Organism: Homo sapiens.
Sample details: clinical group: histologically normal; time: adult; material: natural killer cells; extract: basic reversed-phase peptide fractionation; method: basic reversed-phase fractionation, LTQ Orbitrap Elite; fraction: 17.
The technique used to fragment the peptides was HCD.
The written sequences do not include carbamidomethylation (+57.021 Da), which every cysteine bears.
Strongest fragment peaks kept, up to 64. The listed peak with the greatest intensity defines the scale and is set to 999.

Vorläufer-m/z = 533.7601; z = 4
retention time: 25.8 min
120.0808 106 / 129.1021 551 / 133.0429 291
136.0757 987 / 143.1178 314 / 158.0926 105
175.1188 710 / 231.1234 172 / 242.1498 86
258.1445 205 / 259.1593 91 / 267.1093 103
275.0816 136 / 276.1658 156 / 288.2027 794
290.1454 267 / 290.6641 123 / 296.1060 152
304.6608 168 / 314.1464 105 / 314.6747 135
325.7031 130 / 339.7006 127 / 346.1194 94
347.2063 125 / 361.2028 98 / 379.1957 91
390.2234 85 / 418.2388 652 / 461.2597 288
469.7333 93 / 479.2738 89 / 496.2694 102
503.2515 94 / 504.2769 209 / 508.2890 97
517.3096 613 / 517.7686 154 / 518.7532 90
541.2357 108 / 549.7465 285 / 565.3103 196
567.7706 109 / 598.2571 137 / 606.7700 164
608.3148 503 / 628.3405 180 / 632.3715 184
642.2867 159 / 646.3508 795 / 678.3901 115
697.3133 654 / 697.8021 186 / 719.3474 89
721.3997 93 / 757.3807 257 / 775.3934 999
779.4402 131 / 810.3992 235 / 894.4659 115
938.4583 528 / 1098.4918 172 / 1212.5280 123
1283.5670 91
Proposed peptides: {"(carb)-GIKHELQANCYEEVKDR": "99%"}
Mods: carbamylation on the N-terminus; Formula: C89H142N28O31S; Theoretical neutral mass: 2131.0117 Da; Cleavages seen: 13 of 16; Protein's organism: Homo sapiens; Order not shown by the fragments: G1-H4
Labelled peaks: 775.3934 y(6); 136.0757 Imm-Y; 646.3508 y(5); 175.1188 y(1); 697.3133 y(11)-18^2; 418.2388 y(3); 517.3096 y(4); 938.4583 y(7); 608.3148 b(5); 133.0429 Imm-C(cam); 461.2597 b(4)-18; 549.7465 y(8)^2; 290.1454 y(2); 757.3807 y(6)-18; 697.8021 y(11)-17^2; 628.3405 y(5)-18; 1098.4918 y(8); 304.6608 b(5)^2; 606.7700 y(9)^2; 642.2867 y(10)^2; 517.7686 b(9)^2; 598.2571 y(9)-17^2; 275.0816 internal NC; 314.6747 y(5)-18^2; 1212.5280 y(9); 541.2357 y(8)-17^2; 158.0926 y(1)-17; 314.1464 internal QAN; 267.1093 internal HE; 361.2028 b(6)^2; 508.2890 internal IKHE; 346.1194 internal ANC; 469.7333 y(7)^2; 721.3997 b(6); 1283.5670 y(10); 379.1957 y(6)-18^2; 259.1593 y(4)^2; 479.2738 b(4); 242.1498 internal LQ